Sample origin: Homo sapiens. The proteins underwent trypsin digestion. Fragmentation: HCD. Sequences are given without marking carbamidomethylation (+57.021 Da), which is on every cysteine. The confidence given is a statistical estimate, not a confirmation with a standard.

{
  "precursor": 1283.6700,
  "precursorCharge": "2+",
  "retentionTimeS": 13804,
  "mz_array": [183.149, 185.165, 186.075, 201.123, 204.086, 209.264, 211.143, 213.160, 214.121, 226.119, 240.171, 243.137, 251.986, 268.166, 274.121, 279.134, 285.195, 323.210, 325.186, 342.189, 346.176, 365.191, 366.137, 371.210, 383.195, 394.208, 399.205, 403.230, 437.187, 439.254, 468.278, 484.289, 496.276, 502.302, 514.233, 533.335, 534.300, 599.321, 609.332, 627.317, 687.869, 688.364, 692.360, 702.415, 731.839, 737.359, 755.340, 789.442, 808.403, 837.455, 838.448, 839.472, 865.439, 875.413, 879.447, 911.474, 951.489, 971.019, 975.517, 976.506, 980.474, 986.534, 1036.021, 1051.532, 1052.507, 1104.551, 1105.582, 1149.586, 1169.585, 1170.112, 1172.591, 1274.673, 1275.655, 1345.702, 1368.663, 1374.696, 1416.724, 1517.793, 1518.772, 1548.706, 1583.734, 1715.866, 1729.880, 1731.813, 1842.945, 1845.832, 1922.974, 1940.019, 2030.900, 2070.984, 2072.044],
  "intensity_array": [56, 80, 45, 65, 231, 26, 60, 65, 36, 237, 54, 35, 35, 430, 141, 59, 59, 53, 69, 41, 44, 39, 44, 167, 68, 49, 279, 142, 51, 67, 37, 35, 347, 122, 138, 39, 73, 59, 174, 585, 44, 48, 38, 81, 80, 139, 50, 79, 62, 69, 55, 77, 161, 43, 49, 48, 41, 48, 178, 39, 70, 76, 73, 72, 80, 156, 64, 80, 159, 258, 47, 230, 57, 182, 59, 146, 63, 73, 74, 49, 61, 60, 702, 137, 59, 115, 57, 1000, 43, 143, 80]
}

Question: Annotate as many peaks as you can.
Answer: y19+ = 1940.02, y17+ = 1729.88, b6+ = 627.32, int(PGL) = 268.17, b5+ = 496.28, int(PGLM) = 399.21, y12+ = 1274.67, y13+ = 1345.70, y9+ = 975.52, y17++ = 865.44, y10+ = 1104.55, y4+ = 403.23, y5+ = 502.30, y7+ = 702.42, int(LV-CO) = 185.17, y8+ = 789.44, y15+ = 1517.79, y20++ = 1036.02, b8+ = 837.46, b4+ = 383.20, a2+ = 201.12, int(LV) = 213.16, y14+ = 1416.72, y16-NH3++ = 808.40, int(PL) = 211.14, a6+ = 599.32, y18+ = 1842.95, y19-NH3+ = 1922.97, int(PL-CO) = 183.15, a5+ = 468.28

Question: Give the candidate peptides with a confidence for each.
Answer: LDPGLMPLPDTAAGLEWSSLVNAAK
Probability: 99%

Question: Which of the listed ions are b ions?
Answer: b4, b5, b6 and b8.

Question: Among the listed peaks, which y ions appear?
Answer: y4, y5, y7, y8, y9, y10, y12, y13, y14, y15, y17, y18, y19 and y20.

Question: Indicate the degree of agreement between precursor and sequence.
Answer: Calculated m/z 1283.6647 implies an error of +4.1 ppm.